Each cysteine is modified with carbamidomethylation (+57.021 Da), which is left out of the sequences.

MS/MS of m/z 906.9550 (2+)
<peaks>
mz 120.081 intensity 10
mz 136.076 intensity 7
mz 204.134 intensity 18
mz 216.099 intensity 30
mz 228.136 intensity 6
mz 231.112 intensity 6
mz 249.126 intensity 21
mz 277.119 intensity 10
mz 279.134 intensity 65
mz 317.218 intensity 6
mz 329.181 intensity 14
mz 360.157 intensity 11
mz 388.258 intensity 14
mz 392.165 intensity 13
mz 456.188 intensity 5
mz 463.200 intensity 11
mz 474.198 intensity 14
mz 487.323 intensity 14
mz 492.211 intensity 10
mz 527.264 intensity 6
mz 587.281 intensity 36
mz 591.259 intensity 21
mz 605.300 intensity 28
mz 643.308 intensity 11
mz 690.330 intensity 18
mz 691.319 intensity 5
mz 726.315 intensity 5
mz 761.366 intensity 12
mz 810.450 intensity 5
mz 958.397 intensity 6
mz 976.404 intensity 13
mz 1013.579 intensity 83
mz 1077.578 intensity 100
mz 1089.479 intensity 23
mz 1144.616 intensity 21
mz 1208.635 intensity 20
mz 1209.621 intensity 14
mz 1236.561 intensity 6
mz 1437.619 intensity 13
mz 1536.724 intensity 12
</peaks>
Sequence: EFTNLMPFM[Oxidation]AQVALGK
Posterior probability: 0.99
Alternatives: none close
Molecular formula: C82H129N19O23S2
Residues the ladder does not order: E1-F2, T3-N4, P7-Q11, G15-K16
Annotation:
  120.081 imm F
  204.134 y2
  216.099 internal-TN
  228.136 internal-NL
  249.126 a2
  277.119 b2
  317.218 y3
  329.181 internal-TNL
  360.157 b3-H2O
  388.258 y4
  392.165 internal-PFM[Oxidation]
  463.200 internal-PFM[Oxidation]A
  474.198 b4-H2O
  487.323 y5
  492.211 b4
  587.281 b5-H2O
  591.259 internal-PFM[Oxidation]AQ
  605.300 b5
  690.330 internal-PFM[Oxidation]AQV
  1013.579 y10-CH4SO
  1077.578 y10
  1144.616 y11-CH4SO
  1208.635 y11

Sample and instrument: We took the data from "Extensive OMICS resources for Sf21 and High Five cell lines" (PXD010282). The study's record names Spodoptera frugiperda and Trichoplusia ni. For digestion, trypsin was used. Peaks come from MaxQuant's processed lists, in which most multiply charged fragments are given as 1+.